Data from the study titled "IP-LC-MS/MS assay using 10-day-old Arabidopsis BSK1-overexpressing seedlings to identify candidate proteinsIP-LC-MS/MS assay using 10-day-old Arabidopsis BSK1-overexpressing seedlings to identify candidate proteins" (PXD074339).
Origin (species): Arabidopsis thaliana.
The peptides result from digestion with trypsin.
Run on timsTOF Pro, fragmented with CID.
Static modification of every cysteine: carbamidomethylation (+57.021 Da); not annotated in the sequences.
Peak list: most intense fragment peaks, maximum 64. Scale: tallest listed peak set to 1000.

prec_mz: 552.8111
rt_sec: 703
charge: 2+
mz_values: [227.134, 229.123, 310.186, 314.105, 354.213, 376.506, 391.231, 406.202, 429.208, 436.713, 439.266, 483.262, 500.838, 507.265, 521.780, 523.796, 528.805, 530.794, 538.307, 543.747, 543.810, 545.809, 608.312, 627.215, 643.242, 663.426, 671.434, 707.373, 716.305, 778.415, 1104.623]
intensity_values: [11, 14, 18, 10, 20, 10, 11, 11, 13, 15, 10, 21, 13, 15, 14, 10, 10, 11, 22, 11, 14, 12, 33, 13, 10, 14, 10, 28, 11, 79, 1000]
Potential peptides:
1. GRLAVTTSGSR (fairly high)
Molecular formula: C44H81N17O16
Calculated monoisotopic mass: 1103.6047 Da
Precursor error: +2.6 ppm
Intensity explained: 10%
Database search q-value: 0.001
Species: Bos taurus
Precursor neutral mass: 1103.608 Da
Residues the ladder does not order: G1-L3, V5-T7, S8-R11
Ion assignments:
| m/z | ion |
|---|---|
| 310.186 | b3-NH3 |
| 406.202 | y4 |
| 543.810 | precursor-H2O 2+ |
| 707.373 | y7 |
| 778.415 | y8 |